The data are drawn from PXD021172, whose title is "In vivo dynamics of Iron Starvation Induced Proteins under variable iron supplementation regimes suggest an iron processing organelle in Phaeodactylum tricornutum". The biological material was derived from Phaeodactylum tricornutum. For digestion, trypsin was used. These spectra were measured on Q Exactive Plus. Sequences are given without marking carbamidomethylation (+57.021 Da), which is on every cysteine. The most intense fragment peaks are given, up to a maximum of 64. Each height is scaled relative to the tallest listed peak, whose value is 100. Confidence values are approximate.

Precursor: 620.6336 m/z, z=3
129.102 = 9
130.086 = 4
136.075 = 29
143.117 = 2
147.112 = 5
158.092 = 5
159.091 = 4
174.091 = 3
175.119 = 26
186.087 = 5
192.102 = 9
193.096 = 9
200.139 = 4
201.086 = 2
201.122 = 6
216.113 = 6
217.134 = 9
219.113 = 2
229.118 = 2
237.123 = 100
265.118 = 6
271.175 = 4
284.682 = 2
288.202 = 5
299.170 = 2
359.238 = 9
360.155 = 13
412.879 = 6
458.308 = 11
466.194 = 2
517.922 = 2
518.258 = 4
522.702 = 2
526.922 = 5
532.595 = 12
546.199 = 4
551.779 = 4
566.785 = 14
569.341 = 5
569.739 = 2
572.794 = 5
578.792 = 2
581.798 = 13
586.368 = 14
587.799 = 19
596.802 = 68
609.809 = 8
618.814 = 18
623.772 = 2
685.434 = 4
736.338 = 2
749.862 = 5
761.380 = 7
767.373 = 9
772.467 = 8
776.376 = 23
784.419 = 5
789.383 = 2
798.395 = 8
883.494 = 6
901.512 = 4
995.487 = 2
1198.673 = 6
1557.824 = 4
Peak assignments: {"y1 +R": 175.119, "y2 +L": 288.202, "y3 +A": 359.238, "y4 +V": 458.308, "y5 +Q": 586.368, "y6 +V": 685.434, "y7 +S": 772.467, "y8 +E": 901.512, "y11 +PTV": 1198.673, "y13 2+ +FD[+37.9469]": 749.862, "y14 2+ +P": 798.395, "y14 3+": 532.595, "b2 +TY": 265.118, "y1-NH3": 158.092, "y2-NH3": 271.175, "y5-NH3": 569.341, "y8-H2O": 883.494, "y14-H2O 2+": 789.383, "a2": 237.123, "int. TV": 201.122, "int. VE": 229.118, "int. QVA": 299.170, "immonium Y": 136.075}
Sequences that fit:
* TYPFDPTVESVQVALR plus a calcium ion in place of two protons (+37.947 Da), site not determined (high, 90%)
Precursor neutral mass: 1858.879 Da